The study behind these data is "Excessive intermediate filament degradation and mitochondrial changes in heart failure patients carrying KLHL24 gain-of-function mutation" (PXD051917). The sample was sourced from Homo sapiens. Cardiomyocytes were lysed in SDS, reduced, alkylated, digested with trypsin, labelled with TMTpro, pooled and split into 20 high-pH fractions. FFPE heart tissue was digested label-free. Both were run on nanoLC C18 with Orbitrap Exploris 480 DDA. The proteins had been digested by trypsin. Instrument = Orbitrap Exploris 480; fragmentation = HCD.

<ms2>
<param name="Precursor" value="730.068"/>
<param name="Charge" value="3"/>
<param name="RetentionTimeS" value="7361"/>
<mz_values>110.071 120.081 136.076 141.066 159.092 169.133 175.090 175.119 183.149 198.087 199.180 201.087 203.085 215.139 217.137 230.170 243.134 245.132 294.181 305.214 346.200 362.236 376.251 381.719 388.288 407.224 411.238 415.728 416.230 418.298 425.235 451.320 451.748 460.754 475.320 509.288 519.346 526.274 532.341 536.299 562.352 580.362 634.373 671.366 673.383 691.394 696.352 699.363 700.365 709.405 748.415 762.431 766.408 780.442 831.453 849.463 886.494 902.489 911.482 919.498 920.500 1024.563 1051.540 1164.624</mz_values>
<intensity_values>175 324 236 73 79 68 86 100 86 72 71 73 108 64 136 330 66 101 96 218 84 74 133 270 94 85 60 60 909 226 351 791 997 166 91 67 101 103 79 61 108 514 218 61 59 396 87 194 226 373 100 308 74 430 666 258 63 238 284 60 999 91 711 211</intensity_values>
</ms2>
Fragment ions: int AM-CO = 175.090, int AE = 201.087, int AM = 203.085, int ML-CO = 217.137, int ML = 245.132, tag ion = 305.214, y3-H2O²⁺ = 346.200, y4-H2O²⁺ = 381.719, b1 = 418.298, y1 = 451.320, b2 = 519.346, y2-H2O = 562.352, y2 = 580.362, b3 = 634.373, b4-H2O = 673.383, b4 = 691.394, y3 = 709.405, b5 = 762.431, y4 = 780.442, b6-H2O = 831.453, b6 = 849.463, b7-H2O = 902.489, y5 = 911.482, b7 = 920.500, y6 = 1024.563, b8 = 1051.540, b9 = 1164.624
Candidates, best first:
1. (tmtpro)-LTDGASAMLIMAEEK(tmtpro)	high
Modifications: a TMTpro tag on the N-terminus and a TMTpro tag on K15
Elemental formula: C82[13C]14H164N18[15N]4O30S2
Intensity explained: 57%
Backbone bonds with an ion: 14 of 14
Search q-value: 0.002
From protein: Trifunctional enzyme subunit beta, mitochondrial (HADHB, P55084)
Organism: Homo sapiens
Residues whose order the peaks leave open: none